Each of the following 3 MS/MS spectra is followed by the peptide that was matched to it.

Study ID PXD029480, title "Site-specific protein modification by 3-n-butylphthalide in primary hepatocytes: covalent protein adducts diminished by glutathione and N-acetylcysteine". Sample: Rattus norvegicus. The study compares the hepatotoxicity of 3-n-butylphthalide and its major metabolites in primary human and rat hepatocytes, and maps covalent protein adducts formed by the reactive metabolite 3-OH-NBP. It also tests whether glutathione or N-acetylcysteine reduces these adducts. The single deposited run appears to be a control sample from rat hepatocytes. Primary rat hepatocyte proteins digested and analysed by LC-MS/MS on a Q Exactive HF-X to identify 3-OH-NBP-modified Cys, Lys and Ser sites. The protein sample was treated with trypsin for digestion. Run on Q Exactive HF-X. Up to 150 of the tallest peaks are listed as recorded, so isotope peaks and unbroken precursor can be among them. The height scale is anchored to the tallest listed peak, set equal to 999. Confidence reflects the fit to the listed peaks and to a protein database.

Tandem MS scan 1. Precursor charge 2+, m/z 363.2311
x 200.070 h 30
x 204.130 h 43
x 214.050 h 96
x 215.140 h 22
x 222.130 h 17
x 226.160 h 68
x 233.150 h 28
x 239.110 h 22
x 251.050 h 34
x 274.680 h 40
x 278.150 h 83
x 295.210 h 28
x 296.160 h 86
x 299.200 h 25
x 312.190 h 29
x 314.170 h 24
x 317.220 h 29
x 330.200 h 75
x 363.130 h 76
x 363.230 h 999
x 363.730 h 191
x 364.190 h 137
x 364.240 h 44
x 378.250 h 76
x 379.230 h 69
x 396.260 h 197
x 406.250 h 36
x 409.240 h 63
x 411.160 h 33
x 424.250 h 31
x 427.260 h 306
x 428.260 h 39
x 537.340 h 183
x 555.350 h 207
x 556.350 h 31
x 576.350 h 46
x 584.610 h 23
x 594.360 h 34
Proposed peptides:
1. GLKPPTL (secure)
Protein match: Mitochondrial import receptor subunit TOM70 (Tomm70, Q75Q39)
Organism: Rattus norvegicus
Measured neutral mass: 724.448 Da
Order not fixed by the main ion series: G1-L2
Assigned peaks: 215.140 [y2-H2O], 233.150 [y2], 278.150 [PPT-H2O internal], 296.160 [PPT internal], 312.190 [y3-H2O], 330.200 [y3], 363.230 [precursor²⁺], 363.730 [precursor²⁺ M+1], 378.250 [b4-H2O], 379.230 [b4-NH3], 396.260 [b4], 409.240 [y4-H2O], 427.260 [y4], 428.260 [y4 M+1], 537.340 [y5-H2O], 555.350 [y5], 556.350 [y5 M+1], 576.350 [b6-H2O], 594.360 [b6]

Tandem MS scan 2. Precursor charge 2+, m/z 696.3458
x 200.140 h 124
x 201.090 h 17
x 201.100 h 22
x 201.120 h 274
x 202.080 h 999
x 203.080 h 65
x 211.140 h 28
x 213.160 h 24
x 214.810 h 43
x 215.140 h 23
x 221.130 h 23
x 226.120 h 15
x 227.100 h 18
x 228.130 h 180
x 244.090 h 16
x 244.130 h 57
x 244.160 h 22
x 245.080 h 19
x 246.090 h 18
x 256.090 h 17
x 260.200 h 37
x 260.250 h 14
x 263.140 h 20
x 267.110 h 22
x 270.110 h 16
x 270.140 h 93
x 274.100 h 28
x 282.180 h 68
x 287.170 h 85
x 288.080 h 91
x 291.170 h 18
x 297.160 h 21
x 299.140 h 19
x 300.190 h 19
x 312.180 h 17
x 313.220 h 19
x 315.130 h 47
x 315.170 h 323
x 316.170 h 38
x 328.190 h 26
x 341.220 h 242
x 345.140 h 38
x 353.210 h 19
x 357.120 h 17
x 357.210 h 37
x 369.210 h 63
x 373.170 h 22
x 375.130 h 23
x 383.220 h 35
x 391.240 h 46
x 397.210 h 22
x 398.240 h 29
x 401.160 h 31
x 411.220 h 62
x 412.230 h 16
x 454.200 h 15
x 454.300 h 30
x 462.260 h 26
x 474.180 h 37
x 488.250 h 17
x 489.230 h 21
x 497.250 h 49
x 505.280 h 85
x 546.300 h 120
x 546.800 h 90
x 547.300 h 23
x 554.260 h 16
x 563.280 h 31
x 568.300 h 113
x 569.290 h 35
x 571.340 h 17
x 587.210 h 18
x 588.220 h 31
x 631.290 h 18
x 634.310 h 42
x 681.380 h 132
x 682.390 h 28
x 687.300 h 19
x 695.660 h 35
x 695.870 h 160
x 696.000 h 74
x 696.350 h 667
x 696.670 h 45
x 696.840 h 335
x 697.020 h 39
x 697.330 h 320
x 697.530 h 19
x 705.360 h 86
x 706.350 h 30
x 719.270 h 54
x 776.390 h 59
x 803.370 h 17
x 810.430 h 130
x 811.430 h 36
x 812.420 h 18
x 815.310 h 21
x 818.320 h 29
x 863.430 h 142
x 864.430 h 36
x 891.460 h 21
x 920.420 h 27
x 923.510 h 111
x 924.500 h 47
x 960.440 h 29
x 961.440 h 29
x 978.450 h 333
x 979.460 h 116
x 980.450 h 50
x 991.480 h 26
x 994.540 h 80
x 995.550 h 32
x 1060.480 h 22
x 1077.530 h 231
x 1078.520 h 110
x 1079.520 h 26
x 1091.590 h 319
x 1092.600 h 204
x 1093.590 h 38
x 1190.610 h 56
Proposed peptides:
1. SNIVDSAAENMIK (secure)
Measured neutral mass: 1390.677 Da
Order not fixed by the main ion series: S1-N2, A8-E9, I12-K13
Assigned peaks: 202.080 [b2], 260.200 [y2], 287.170 [a3], 297.160 [b3-H2O], 315.130 [AEN internal], 315.170 [b3], 316.170 [b3 M+1], 345.140 [DSAA internal], 373.170 [VDSA internal], 391.240 [y3], 397.210 [b4-NH3], 488.250 [y4-NH3], 505.280 [y4], 696.350 [precursor²⁺], 705.360 [y6], 776.390 [y7], 863.430 [y8], 864.430 [y8 M+1], 960.440 [y9-H2O], 961.440 [y9-NH3], 978.450 [y9], 979.460 [y9 M+1], 1060.480 [y10-NH3], 1077.530 [y10], 1190.610 [y11]

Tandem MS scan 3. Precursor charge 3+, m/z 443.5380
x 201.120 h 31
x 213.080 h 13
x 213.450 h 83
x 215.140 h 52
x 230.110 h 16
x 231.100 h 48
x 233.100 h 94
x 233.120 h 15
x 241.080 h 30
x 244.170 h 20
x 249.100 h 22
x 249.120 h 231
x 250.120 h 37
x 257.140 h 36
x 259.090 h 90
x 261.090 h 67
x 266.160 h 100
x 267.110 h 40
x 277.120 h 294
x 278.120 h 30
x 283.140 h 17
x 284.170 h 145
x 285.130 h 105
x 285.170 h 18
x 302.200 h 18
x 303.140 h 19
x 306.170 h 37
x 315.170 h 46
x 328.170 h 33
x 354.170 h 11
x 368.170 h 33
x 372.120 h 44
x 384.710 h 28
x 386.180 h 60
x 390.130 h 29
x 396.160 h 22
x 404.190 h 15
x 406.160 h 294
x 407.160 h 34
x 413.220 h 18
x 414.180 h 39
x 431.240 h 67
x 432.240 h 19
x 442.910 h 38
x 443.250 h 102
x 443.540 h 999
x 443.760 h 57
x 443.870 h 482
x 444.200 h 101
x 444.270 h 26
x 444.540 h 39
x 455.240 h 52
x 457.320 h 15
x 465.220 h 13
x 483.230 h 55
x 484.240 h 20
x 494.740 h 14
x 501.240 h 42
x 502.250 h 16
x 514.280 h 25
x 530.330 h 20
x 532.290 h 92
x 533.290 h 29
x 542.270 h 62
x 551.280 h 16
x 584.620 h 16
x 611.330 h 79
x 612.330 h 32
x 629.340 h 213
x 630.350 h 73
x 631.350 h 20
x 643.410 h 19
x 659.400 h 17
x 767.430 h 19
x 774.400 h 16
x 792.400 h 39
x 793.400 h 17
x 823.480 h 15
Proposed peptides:
1. FEEMYPTFHK (secure)
Protein match: L-gulonolactone oxidase (Gulo, P10867)
Organism: Rattus norvegicus
Measured neutral mass: 1327.592 Da
Order not fixed by the main ion series: F1-E2, H9-K10
Assigned peaks: 241.080 [EE-H2O internal], 249.120 [a2], 259.090 [EE internal], 261.090 [EM internal], 266.160 [y2-H2O], 277.120 [b2], 284.170 [y2], 306.170 [y5-H2O²⁺], 315.170 [y5²⁺], 368.170 [TFH-H2O internal], 372.120 [EEM-H2O internal], 386.180 [TFH internal], 390.130 [EEM internal], 406.160 [b3], 407.160 [b3 M+1], 431.240 [y3], 432.240 [y3 M+1], 443.540 [precursor³⁺], 443.870 [precursor³⁺ M+1], 444.200 [precursor³⁺ M+2], 514.280 [y4-H2O], 532.290 [y4], 533.290 [y4 M+1], 611.330 [y5-H2O], 612.330 [y5-H2O M+1], 629.340 [y5], 774.400 [y6-H2O], 792.400 [y6], 793.400 [y6 M+1]